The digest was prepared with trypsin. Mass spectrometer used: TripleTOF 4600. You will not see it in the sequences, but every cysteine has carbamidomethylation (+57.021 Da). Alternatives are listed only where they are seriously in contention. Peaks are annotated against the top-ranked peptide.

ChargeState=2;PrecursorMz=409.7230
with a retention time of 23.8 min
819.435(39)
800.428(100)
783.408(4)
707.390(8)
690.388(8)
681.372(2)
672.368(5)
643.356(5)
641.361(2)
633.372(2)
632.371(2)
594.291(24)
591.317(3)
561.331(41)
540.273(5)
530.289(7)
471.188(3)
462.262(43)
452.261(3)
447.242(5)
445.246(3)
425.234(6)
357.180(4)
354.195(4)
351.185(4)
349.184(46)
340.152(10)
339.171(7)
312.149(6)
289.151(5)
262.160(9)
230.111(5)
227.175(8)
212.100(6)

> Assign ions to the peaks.
mz,ion
349.184,y3
462.262,y4
561.331,y5
690.388,y6
357.180,b3
445.246,y4-NH3
672.368,y6-H2O
339.171,b3-H2O
340.152,b3-NH3
540.273,b5-NH3
230.111,a2

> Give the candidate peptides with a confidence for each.
QEVISSR
How sure: confident, 98%

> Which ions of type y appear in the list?
y3, y4, y5 and y6.